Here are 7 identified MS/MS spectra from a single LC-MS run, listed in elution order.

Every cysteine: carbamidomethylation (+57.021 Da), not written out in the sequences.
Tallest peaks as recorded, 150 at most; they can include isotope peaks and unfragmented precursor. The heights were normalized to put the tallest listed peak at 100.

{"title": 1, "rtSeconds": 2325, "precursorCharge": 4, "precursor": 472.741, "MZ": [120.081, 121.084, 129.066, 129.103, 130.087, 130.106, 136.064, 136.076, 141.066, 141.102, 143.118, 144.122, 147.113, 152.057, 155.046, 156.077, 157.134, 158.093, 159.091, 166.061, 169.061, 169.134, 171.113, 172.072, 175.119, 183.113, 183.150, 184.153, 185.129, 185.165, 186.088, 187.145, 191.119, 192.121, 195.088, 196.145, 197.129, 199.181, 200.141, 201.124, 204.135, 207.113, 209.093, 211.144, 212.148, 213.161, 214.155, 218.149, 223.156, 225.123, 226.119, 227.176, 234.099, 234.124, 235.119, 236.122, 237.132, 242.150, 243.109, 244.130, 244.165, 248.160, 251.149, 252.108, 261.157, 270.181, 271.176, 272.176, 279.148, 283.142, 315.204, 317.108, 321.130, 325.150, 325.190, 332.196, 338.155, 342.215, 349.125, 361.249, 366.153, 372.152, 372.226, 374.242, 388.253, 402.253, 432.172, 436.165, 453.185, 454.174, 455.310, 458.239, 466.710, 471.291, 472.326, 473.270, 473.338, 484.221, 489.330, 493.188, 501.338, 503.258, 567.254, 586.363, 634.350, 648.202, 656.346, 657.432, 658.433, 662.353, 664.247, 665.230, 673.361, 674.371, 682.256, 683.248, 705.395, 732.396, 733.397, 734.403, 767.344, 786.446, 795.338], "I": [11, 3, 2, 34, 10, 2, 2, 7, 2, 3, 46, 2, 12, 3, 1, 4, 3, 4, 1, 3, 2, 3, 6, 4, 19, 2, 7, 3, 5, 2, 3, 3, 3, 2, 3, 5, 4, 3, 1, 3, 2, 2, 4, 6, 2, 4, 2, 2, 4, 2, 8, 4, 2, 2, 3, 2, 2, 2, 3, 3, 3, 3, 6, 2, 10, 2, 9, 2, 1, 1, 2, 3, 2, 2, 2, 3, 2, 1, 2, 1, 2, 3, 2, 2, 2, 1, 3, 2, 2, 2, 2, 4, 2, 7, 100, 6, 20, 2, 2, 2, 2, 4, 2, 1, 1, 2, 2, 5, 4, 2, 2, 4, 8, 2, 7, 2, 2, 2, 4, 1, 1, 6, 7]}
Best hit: GLNGGHSGGDIHLGLGNANK
ID confidence: 90%
Fragment ions: 143.118 (a2+), 129.103 (y1-H2O+), 147.113 (y1+), 130.087 (y1-NH3+), 261.157 (y2+), 673.361 (y7+), 171.113 (b2+), 786.446 (y8+), 503.258 (y5+), 244.130 (y2-NH3+), 243.109 (internal-GNA), 332.196 (y3+), 317.108 (internal-SGGD), 366.153 (internal-NGGH), 130.106 (y1-H2O+ M+1), 674.371 (y7+ M+1), 144.122 (a2+ M+1), 252.108 (internal-GGH), 325.150 (b4-NH3+)

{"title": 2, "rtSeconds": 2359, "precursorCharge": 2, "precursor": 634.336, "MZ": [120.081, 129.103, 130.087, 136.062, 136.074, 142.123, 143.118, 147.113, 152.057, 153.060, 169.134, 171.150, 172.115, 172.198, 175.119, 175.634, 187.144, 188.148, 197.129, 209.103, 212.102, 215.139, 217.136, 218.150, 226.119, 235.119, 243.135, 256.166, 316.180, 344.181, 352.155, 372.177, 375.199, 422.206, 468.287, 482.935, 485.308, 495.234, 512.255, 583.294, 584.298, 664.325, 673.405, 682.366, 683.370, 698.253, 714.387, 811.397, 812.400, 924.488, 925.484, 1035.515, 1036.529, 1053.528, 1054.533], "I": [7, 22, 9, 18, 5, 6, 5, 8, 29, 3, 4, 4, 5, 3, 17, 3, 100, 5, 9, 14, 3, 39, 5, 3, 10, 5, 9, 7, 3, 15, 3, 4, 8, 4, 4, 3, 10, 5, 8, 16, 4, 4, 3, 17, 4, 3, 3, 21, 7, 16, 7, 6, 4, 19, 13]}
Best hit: TIEIEVAHAER
ID confidence: 99%
Fragment ions: 187.144 (a2+), 215.139 (b2+), 811.397 (y7+), 1053.528 (y9+), 175.119 (y1+), 682.366 (y6+), 583.294 (y5+), 924.488 (y8+), 344.181 (b3+), 209.103 (internal-AH), 1054.533 (y9+ M+1), 197.129 (b2-H2O+), 243.135 (internal-IE), 375.199 (y3+), 512.255 (y4+), 812.400 (y7+ M+1), 925.484 (y8+ M+1), 1035.515 (y9-H2O+), 188.148 (a2+ M+1), 495.234 (y4-NH3+), 584.298 (y5+ M+1), 683.370 (y6+ M+1), 372.177 (internal-EIE)

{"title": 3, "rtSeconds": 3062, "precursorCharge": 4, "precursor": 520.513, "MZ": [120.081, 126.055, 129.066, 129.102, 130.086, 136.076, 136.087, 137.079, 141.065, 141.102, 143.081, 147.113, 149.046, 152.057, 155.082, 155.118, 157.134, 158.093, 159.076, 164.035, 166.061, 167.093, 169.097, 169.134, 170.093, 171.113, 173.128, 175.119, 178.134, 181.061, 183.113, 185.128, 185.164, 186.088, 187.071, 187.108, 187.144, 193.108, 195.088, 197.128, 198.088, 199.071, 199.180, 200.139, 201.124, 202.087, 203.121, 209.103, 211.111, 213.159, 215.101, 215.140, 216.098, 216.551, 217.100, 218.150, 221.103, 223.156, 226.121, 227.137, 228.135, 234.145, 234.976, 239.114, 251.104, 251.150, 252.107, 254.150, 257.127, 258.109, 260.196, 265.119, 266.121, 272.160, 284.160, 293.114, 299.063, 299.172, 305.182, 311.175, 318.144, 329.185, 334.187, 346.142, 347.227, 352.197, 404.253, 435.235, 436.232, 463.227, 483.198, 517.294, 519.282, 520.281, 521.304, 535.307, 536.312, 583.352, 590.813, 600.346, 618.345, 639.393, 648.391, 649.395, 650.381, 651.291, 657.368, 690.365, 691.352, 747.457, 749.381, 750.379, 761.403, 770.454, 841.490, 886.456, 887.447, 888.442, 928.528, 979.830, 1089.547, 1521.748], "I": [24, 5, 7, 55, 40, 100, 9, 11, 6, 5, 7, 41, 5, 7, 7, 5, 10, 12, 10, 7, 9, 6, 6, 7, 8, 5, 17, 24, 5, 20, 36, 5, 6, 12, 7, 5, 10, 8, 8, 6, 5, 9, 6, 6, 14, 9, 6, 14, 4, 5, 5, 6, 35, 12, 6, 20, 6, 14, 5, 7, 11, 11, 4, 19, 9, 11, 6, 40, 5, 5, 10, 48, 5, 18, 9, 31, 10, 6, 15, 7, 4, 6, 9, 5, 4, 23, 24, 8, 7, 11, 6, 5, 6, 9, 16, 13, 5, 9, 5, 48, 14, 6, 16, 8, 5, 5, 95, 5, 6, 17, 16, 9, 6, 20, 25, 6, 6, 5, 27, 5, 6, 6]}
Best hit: SQLTHINAAGEAHMVDVSAK
ID confidence: 90%
Fragment ions: 129.102 (y1-H2O+), 600.346 (y6-H2O+), 147.113 (y1+), 130.086 (y1-NH3+), 216.098 (b2+), 404.253 (y4+), 352.197 (internal-LTH), 218.150 (y2+), 749.381 (y7+), 305.182 (y3+), 618.345 (y6+), 201.124 (y2-NH3+), 750.379 (y7+ M+1), 199.071 (b2-NH3+), 334.187 (internal-LTH-H2O), 311.175 (b3-H2O+), 436.232 (internal-HINA), 329.185 (b3+), 299.172 (internal-INA), 200.139 (y2-H2O+), 886.456 (y8+), 217.100 (b2+ M+1), 346.142 (internal-MVD), 257.127 (internal-NAA), 198.088 (b2-H2O+), 258.109 (internal-AGE)
Probably mixed in: ISALGPGGLTR (2+), giving 175.119 (y1+), 272.160 (b3+), 657.368 (y7+), 770.454 (y8+), 841.490 (y9+), 928.528 (y10+)

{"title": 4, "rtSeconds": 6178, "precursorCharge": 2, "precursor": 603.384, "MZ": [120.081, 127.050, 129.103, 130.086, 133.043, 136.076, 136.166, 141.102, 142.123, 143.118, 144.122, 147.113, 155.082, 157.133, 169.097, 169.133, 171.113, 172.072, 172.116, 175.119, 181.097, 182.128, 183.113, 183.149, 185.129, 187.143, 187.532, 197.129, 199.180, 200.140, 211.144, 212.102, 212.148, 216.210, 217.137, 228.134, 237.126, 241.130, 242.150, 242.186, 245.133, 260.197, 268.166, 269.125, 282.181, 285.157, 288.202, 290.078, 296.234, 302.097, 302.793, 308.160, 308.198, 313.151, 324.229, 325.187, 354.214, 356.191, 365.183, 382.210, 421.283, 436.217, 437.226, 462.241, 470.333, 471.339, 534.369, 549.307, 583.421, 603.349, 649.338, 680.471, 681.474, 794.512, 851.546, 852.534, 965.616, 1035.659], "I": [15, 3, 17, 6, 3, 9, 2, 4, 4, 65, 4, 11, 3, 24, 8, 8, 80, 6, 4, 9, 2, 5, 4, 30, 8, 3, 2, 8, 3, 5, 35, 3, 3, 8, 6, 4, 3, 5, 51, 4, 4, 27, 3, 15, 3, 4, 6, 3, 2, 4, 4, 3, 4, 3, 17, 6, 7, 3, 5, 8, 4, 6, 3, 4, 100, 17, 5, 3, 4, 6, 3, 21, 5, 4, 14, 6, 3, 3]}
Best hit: AVAIGNPIPIIK
ID confidence: 99%
Fragment ions: 470.333 (y4+), 171.113 (b2+), 143.118 (a2+), 242.150 (b3+), 211.144 (internal-PI), 183.149 (internal-PI-CO), 260.197 (y2+), 157.133 (internal-AI-CO), 680.471 (y6+), 471.339 (y4+ M+1), 324.229 (internal-IPI), 129.103 (y1-H2O+), 269.125 (internal-GNP), 147.113 (y1+), 185.129 (internal-AI), 382.210 (internal-IGNP), 130.086 (y1-NH3+), 325.187 (internal-NPI), 172.072 (internal-GN), 534.369 (internal-PIPII), 681.474 (y6+ M+1), 308.198 (internal-PIP), 172.116 (b2+ M+1), 583.421 (y5+), 421.283 (internal-PIPI), 144.122 (a2+ M+1), 794.512 (y7+), 285.157 (internal-IGN), 242.186 (y2-H2O+), 1035.659 (y10+), 212.148 (internal-PI M+1), 212.102 (internal-NP), 356.191 (internal-AIGN)

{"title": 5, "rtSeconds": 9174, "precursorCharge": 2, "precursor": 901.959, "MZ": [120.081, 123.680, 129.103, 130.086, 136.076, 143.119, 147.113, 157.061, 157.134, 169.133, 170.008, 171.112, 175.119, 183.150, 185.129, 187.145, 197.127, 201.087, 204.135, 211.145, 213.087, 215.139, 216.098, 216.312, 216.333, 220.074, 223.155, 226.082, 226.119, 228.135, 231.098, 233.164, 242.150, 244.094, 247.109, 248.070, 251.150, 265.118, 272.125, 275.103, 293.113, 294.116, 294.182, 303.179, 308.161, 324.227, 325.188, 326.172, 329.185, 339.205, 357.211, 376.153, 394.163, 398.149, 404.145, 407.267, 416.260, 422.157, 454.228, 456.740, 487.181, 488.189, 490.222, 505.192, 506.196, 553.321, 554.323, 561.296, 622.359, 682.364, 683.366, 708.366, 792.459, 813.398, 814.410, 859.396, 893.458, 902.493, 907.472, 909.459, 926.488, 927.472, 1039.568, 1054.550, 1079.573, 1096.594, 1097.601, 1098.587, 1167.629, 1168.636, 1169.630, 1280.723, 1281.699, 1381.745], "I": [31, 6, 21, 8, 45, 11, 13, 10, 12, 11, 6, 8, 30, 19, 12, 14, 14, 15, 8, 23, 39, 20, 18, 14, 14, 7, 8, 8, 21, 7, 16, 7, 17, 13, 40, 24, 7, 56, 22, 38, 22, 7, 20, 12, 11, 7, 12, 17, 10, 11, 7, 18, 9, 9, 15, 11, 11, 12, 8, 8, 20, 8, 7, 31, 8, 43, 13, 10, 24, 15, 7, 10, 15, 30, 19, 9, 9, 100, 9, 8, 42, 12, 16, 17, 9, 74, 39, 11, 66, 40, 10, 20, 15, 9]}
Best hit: EYETLAGLLMEHLQR
ID confidence: 99%
Fragment ions: 1096.594 (y9+), 1167.629 (y10+), 265.118 (a2+), 136.076 (Y immonium), 553.321 (y4+), 926.488 (y7+), 1168.636 (y10+ M+1), 1097.601 (y9+ M+1), 213.087 (internal-ET-H2O), 275.103 (b2-H2O+), 505.192 (b4-H2O+), 813.398 (y6+), 175.119 (y1+), 293.113 (b2+), 1280.723 (y11+), 215.139 (internal-TL), 242.150 (internal-LQ), 1039.568 (y8+), 231.098 (internal-ET), 404.145 (b3-H2O+), 682.364 (y5+), 187.145 (internal-TL-CO), 197.127 (internal-TL-H2O), 554.323 (y4+ M+1), 422.157 (b3+), 303.179 (y2+), 185.129 (internal-LA), 157.134 (internal-LA-CO), 416.260 (y3+), 143.119 (internal-GL-CO), 1169.630 (y10+ M+2), 1079.573 (y9-NH3+), 893.458 (p-NH3++), 394.163 (a3+), 1381.745 (y12+), 398.149 (internal-MEH), 506.196 (b4-H2O+ M+1), 223.155 (internal-HL-CO), 909.459 (y7-NH3+), 171.112 (internal-GL), 683.366 (y5+ M+1), 294.116 (b2+ M+1), 251.150 (internal-HL)

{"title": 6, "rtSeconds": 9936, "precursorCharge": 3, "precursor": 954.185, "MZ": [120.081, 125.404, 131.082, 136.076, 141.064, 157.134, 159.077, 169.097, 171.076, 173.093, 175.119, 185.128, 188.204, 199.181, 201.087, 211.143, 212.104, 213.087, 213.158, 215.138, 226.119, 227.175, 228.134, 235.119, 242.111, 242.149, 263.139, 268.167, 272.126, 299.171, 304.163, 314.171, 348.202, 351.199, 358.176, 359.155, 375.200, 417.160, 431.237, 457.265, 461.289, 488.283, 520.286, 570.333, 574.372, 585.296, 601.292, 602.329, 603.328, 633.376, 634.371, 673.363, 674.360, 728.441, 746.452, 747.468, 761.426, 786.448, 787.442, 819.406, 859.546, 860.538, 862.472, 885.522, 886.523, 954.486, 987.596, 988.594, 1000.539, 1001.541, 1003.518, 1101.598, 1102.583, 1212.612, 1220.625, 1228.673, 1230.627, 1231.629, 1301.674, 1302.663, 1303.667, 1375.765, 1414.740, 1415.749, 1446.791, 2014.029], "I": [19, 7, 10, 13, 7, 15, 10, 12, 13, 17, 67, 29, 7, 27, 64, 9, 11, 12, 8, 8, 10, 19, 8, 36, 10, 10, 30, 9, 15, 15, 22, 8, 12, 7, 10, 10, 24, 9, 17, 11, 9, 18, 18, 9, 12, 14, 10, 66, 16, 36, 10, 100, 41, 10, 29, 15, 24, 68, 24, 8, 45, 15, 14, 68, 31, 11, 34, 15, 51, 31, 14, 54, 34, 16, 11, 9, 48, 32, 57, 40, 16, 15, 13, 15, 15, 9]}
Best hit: LLPHLTALQTSAEALAETDVLANLAER
ID confidence: 99%
Fragment ions: 673.363 (y6+), 786.448 (y7+), 885.522 (y8+), 175.119 (y1+), 602.329 (y5+), 201.087 (internal-AE), 1301.674 (y12+), 1101.598 (y10+), 1000.539 (y9+), 1230.627 (y11+), 859.546 (b8+), 674.360 (y6+ M+1), 633.376 (internal-PHLTAL), 235.119 (internal-PH), 987.596 (b9+), 1231.629 (y11+ M+1), 886.523 (y8+ M+1), 1001.541 (y9+ M+1), 185.128 (internal-AL), 746.452 (b7+), 199.181 (a2+), 375.200 (y3+), 304.163 (y2+), 227.175 (b2+), 520.286 (internal-PHLTA), 488.283 (y4+), 173.093 (internal-TA), 603.328 (y5+ M+1), 1212.612 (y11-H2O+), 157.134 (internal-AL-CO), 1446.791 (b14+), 1375.765 (b13+), 272.126 (internal-AEA), 1415.749 (y13+ M+1), 299.171 (internal-LAN), 988.594 (b9+ M+1), 585.296 (y5-NH3+), 1414.740 (y13+), 574.372 (b5+), 348.202 (internal-LPH), 728.441 (b7-H2O+), 131.082 (internal-SA-CO), 358.176 (y3-NH3+), 159.077 (internal-SA), 359.155 (internal-SAEA), 242.149 (internal-LQ), 211.143 (internal-LP), 461.289 (b4+), 417.160 (internal-AETD), 228.134 (internal-NL), 215.138 (internal-LT), 314.171 (internal-EAL), 213.158 (internal-VL)

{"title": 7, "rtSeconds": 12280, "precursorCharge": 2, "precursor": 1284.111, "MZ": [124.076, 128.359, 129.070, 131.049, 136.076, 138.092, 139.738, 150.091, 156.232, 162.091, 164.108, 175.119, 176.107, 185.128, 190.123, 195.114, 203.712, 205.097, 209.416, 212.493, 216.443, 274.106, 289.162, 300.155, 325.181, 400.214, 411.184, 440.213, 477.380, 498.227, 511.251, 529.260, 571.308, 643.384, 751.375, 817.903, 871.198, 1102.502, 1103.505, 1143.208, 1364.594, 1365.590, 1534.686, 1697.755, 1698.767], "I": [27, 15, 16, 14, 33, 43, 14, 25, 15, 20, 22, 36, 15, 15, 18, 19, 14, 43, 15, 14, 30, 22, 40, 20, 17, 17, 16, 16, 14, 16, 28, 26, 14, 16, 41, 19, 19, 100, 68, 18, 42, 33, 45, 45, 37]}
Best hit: AALSEGLEVYGIFDGYMGLYENR
ID confidence: 90%
Fragment ions: 1102.502 (y9+), 1103.505 (y9+ M+1), 1534.686 (y13+), 1697.755 (y14+), 1364.594 (y11+), 751.375 (y6+), 289.162 (y2+), 1698.767 (y14+ M+1), 175.119 (y1+), 136.076 (Y immonium), 1365.590 (y11+ M+1), 511.251 (b6-H2O+), 529.260 (b6+), 274.106 (internal-SEG), 300.155 (internal-EGL), 325.181 (b4-H2O+), 185.128 (internal-AL)

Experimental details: The study covers Candida albicans and Proteus mirabilis HI4320. Sample details: strain: HI4320; medium: KBM cell culture medium; treatment: none (unconditioned medium); time: 5 h. Protein cleavage by trypsin. The instrument in this experiment was Q Exactive HF.